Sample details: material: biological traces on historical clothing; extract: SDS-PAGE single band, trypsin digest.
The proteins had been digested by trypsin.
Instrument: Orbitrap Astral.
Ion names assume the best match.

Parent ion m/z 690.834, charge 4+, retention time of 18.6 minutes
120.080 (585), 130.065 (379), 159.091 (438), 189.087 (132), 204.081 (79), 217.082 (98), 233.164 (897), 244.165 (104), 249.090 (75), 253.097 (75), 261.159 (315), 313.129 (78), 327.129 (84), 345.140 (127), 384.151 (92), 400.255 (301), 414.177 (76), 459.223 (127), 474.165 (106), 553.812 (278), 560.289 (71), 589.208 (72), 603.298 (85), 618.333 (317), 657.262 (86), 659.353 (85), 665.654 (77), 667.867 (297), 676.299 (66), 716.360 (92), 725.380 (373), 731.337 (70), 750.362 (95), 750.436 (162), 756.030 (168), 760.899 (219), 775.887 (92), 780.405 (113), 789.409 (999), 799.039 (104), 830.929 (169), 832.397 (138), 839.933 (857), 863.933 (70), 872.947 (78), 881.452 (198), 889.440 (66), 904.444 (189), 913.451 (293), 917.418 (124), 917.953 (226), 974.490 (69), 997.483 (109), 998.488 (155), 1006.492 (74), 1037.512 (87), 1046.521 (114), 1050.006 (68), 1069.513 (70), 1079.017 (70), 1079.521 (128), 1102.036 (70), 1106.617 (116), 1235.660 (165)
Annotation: 400.255 y4, 750.436 y7, 1106.617 y11, 553.812 y11^2, 1235.660 y12, 618.333 y12^2, 667.867 y13^2, 725.380 y14^2, 760.899 y15^2, 789.409 y16^2, 839.933 y17^2, 560.289 y17^3, 913.451 y18^2, 1006.492 y19^2, 1050.006 y20^2, 261.159 b2, 659.353 y13-17^2, 780.405 y16-18^2, 830.929 y17-18^2, 881.452 y18-64^2, 904.444 y18-18^2, 974.490 y19-64^2, 997.483 y19-18^2, 1069.513 y21-18^2, 459.223 b4-18, 731.337 b7-18, 917.418 b8-18, 233.164 a2, 189.087 internal SE-28, 217.082 internal SE, 249.090 internal M[Oxidation]T, 327.129 internal SEQ-18, 345.140 internal SEQ, 120.080 immonium F, 159.091 immonium W
Possible identities:
1. IFSEQGSWM[Oxidation]TGADVEGGNKGHRPGVK, 0.99
PTMs: oxidation on M9 | Cleavages seen: 13 of 25 | Residues the ladder does not order: I1-F2, S3-G6, G16-K19, G20-R22, P23-K26